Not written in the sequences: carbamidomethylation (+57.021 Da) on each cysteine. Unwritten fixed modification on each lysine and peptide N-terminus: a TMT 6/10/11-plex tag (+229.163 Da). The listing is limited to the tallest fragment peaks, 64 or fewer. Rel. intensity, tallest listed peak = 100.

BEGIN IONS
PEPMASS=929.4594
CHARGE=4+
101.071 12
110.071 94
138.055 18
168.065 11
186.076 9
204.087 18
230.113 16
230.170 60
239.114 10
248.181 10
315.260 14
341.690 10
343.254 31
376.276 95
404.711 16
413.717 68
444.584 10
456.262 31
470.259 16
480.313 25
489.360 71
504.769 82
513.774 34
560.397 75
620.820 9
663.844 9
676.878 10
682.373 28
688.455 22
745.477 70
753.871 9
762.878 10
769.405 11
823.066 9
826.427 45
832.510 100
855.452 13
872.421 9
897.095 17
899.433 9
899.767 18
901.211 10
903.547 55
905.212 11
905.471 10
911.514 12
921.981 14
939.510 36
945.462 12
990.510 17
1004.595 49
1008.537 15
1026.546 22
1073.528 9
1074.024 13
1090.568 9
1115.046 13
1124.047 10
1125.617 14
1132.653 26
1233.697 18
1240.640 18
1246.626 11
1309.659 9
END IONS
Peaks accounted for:
* 101.071 = imm Q
* 110.071 = imm H
* 230.113 = internal-QT
* 230.170 = tag ion
* 239.114 = internal-TH
* 315.260 = a1
* 341.690 = b4++
* 343.254 = b1
* 376.276 = y1
* 404.711 = b6-H2O++
* 413.717 = b6++
* 470.259 = b7++
* 480.313 = b2
* 489.360 = y2
* 504.769 = b8-H2O++
* 513.774 = b8++
* 560.397 = y3
* 620.820 = b10++
* 676.878 = y11-H2O++
* 682.373 = b4
* 688.455 = y4
* 745.477 = y5
* 762.878 = b13-H3PO4++
* 769.405 = b5
* 826.427 = b6
* 832.510 = y6
* 897.095 = y22+++
* 903.547 = y7
* 911.514 = a7
* 921.981 = y15++
* 939.510 = b7
* 945.462 = b16-H3PO4++
* 990.510 = y16++
* 1004.595 = y8
* 1008.537 = b8-H2O
* 1026.546 = b8
* 1073.528 = b18-H3PO4++
* 1074.024 = b18-H3PO4++ isotope
* 1090.568 = y18++
* 1124.047 = b19-H3PO4++
* 1125.617 = b9
* 1132.653 = y9
* 1233.697 = y10
* 1240.640 = b10
* 1246.626 = y21-H3PO4++
* 1309.659 = b11-H3PO4
Match: LHSDSGISVDS[Phospho]QSLHDQQTHTQTASGQALK (leaning); else LHSDSGISVDSQS[Phospho]LHDQQTHTQTASGQALK (doubtful)
Taxon: Rattus norvegicus

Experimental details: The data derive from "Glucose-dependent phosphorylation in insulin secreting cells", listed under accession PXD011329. The sample originates from Rattus norvegicus. Recorded for this sample: strain: INS-1E; material: cell lysate; medium: Krebs-Ringer bicarbonate HEPES buffer; extract: TiO2 phosphopeptide-enriched; multiplexed conditions: high glucose 16.7 mM and low glucose 2.5 mM at 5, 30 and 60 min. The protease here was trypsin. Analysis was carried out on LTQ Orbitrap Elite.